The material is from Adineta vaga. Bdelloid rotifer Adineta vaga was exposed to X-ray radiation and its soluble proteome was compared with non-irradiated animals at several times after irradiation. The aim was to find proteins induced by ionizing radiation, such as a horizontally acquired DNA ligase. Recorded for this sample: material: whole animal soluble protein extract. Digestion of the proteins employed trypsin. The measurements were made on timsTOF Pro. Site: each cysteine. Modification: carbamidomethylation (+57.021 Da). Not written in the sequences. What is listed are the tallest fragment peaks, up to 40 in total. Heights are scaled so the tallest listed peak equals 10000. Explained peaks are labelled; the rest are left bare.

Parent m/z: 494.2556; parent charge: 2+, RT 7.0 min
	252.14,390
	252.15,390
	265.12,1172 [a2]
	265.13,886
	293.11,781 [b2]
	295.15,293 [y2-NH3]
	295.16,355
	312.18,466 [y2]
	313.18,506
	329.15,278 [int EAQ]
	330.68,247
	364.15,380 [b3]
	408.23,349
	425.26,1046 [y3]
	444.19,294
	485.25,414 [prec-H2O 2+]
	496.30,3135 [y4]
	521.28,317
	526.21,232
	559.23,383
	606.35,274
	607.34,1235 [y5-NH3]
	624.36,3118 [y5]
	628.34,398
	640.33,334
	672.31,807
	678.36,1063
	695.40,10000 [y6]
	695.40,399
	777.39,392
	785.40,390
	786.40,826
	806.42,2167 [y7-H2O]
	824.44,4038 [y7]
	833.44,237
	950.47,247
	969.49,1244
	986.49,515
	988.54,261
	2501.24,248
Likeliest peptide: YEAQAIHR (firm)
Modifications: none; Molecular formula: C43H66N14O13; Monoisotopic mass: 986.4934 Da; Error: +3.3 ppm; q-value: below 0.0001; Observed mass: 986.497 Da; Order taken from the database: H7-R8